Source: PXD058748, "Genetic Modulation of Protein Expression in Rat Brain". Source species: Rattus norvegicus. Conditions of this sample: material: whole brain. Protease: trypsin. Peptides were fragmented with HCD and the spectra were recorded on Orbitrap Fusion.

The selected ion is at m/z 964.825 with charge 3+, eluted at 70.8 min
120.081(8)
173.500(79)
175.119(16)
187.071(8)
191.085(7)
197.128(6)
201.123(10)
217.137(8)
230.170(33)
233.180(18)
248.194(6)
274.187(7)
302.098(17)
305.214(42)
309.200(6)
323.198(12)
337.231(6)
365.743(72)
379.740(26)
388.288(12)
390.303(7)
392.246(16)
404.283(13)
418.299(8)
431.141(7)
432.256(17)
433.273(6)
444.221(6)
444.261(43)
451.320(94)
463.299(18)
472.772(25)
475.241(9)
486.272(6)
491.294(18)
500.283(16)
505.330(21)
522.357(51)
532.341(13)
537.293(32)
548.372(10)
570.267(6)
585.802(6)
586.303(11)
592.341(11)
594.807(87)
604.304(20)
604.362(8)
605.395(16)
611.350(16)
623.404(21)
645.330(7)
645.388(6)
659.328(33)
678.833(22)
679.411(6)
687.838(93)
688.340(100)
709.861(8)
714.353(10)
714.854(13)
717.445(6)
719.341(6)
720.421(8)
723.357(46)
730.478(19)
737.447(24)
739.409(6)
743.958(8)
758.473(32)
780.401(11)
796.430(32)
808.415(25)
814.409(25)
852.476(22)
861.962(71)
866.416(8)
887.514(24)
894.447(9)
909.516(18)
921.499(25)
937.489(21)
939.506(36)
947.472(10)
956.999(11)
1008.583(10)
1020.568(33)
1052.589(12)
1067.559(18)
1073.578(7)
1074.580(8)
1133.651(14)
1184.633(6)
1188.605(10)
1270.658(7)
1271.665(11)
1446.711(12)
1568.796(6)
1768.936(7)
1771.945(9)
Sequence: (+304.21)-SIM(+15.99)GLEGEDEGAISMLSDNTAK(+304.21) (confidence 85%)
Elemental formula: C108[13C]14H204N26[15N]4O45S2 | Calculated monoisotopic mass: 2891.4389 Da | Matched intensity: 24% | Bond coverage: 10 of 21 | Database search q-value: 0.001 | From protein: Sec1 family domain-containing protein 1 (Scfd1, Q62991) | Stretches of unproven order: M3-I13, S14-M15
Peak annotations: y1 at 451.320, y2 at 522.357, y3 at 623.404, y4 at 737.447, y5 at 852.476, y6 at 939.506, y7 at 1052.589, y9 at 1270.658, b1 at 392.246, b2 at 505.330, y3-H2O at 605.395, y4-NH3 at 720.421, y6-H2O at 921.499, b4-CH4SO at 645.388, b5-CH4SO at 758.473, b6-CH4SO at 887.514, b8-CH4SO at 1073.578, b9-CH4SO at 1188.605, intact tag at 305.214, b8-CH4SO isotope at 1074.580